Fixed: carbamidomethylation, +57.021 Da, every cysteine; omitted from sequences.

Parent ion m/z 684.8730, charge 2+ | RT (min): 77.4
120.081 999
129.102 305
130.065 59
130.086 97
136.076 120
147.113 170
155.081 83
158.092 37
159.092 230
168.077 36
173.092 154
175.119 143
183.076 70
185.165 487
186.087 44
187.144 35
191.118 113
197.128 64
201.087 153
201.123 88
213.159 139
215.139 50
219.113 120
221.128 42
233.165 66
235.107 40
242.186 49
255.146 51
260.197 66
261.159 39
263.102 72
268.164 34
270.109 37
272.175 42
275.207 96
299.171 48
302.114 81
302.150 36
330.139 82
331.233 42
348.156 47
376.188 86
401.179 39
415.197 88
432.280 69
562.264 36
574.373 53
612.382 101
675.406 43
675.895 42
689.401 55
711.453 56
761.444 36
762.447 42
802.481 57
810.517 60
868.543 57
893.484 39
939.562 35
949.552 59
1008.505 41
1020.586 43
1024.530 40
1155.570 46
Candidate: EAFAFIDWLKK as its M+1 isotope [90%]
Elemental formula: C68H98N14O16; Explained intensity: 55%; Measured neutral mass: 1367.731 Da (M+1 peak); Residues whose order the peaks leave open: E1-A2, W8-L9
Identified fragments:
120.081 999 F immonium
129.102 305 y1-H2O
130.065 59 ?
130.086 97 y1-NH3
136.076 120 ?
147.113 170 y1
155.081 83 ?
158.092 37 ?
159.092 230 W immonium
168.077 36 ?
173.092 154 a2
175.119 143 ?
183.076 70 b2-H2O
185.165 487 ?
186.087 44 ?
187.144 35 ?
191.118 113 AF-CO internal
197.128 64 ?
201.087 153 b2
201.123 88 ?
213.159 139 ?
215.139 50 ?
219.113 120 AF internal
221.128 42 ?
233.165 66 FI-CO internal
235.107 40 ?
242.186 49 LK internal
255.146 51 ?
260.197 66 ?
261.159 39 FI internal
263.102 72 ?
268.164 34 ?
270.109 37 ?
272.175 42 ?
275.207 96 y2
299.171 48 ?
302.114 81 DW internal
302.150 36 ?
330.139 82 ?
331.233 42 ?
348.156 47 b3
376.188 86 FID internal
401.179 39 b4-H2O
415.197 88 IDW internal
432.280 69 ?
562.264 36 FIDW internal
574.373 53 y4
612.382 101 ?
675.406 43 ?
675.895 42 ?
689.401 55 y5
711.453 56 ?
761.444 36 ?
762.447 42 ?
802.481 57 y6
810.517 60 ?
868.543 57 ?
893.484 39 ?
939.562 35 ?
949.552 59 y7
1008.505 41 ?
1020.586 43 y8
1024.530 40 ?
1155.570 46 ?

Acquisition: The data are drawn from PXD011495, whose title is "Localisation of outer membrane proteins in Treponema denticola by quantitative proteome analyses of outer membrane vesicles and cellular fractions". The sample material stems from Treponema denticola ATCC 35405. Sample conditions: strain: ATCC 35405. Protease: trypsin. The instrument was Q Exactive.